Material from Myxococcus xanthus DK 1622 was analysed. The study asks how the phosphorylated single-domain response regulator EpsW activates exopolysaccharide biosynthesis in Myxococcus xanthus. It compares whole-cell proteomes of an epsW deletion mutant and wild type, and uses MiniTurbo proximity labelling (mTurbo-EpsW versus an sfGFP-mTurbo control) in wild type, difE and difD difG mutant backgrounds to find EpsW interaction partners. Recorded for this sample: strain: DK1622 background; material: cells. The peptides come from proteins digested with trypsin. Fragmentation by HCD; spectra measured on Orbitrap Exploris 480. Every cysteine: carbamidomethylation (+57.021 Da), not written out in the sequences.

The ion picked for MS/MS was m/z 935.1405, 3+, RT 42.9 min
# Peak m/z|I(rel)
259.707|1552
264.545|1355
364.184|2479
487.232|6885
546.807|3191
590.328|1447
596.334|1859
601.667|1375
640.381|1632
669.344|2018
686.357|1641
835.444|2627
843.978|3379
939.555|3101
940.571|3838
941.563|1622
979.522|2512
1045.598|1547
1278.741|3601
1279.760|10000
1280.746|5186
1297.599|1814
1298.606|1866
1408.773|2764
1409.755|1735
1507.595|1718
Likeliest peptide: TPALATMPPVLVESVEWM(ox)QAYLNAR
Conf.: tentative
Alternatives: -
Neutral mass: 2802.400 Da
Marked peaks: y_7 (835.444); y_10 (1297.599); b_7 (686.357); b_10 (979.522); y_10 isotope (1298.606)